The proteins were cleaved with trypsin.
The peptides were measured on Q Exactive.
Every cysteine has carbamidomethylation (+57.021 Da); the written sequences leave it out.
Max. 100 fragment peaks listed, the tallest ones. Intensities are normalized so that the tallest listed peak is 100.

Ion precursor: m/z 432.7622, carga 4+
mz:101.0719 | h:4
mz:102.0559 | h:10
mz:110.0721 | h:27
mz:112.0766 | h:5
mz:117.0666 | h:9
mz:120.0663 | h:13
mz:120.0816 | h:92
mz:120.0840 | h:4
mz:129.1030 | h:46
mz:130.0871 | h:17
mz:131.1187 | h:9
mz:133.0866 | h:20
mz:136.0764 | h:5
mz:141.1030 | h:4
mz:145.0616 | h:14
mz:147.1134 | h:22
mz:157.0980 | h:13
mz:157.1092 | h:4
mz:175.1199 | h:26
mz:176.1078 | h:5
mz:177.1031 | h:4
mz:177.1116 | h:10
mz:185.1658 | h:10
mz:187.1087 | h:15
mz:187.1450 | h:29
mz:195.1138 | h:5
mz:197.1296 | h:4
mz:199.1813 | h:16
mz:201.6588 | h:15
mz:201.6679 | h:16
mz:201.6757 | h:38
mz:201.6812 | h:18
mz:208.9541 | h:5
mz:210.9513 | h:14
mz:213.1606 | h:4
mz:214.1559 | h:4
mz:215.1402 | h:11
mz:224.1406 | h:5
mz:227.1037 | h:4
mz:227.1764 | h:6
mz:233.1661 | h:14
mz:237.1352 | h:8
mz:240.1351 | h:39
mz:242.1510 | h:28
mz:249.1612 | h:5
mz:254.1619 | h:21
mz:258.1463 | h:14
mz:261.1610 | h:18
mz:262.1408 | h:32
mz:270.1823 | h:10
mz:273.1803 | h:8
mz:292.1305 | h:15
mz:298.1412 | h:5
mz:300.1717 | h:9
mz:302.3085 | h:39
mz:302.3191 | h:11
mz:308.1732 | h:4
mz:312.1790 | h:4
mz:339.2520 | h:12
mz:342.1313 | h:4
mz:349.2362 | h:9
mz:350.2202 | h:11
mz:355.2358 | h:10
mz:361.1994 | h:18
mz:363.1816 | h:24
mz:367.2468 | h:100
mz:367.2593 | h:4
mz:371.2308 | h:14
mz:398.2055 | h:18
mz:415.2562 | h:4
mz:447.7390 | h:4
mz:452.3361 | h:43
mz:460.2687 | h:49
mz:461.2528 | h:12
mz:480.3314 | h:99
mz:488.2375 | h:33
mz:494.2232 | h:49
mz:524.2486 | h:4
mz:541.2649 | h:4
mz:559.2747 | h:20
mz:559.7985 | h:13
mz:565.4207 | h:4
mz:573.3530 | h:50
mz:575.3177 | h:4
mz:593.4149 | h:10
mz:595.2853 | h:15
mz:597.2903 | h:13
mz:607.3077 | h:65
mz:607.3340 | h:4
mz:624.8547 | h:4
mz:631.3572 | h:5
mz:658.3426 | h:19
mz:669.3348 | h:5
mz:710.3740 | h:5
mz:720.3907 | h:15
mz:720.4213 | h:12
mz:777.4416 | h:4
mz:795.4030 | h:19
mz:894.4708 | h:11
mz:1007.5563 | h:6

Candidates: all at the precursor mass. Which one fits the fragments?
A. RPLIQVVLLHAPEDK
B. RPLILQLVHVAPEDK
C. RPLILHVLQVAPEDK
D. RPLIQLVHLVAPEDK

RPLILQLVHVAPEDK (B).

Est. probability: 0.99
Matched peaks: 147.1134 -> y1; 262.1408 -> y2; 488.2375 -> y4; 559.2747 -> y5; 658.3426 -> y6; 795.4030 -> y7; 398.2055 -> y7 2+; 894.4708 -> y8; 447.7390 -> y8 2+; 1007.5563 -> y9; 624.8547 -> y11 2+; 254.1619 -> b2; 367.2468 -> b3; 480.3314 -> b4; 593.4149 -> b5; 129.1030 -> y1-H2O; 130.0871 -> y1-NH3; 541.2649 -> y5-H2O; 559.7985 -> y10-NH3 2+; 237.1352 -> b2-NH3; 349.2362 -> b3-H2O; 350.2202 -> b3-NH3; 175.1199 -> b3-H2O 2+; 339.2520 -> a3; 452.3361 -> a4; 565.4207 -> a5; 298.1412 -> int. APE; 308.1732 -> int. HVA; 342.1313 -> int. PED; 355.2358 -> int. ILQ; 101.0719 -> immonium Q; 102.0559 -> immonium E; 110.0721 -> immonium H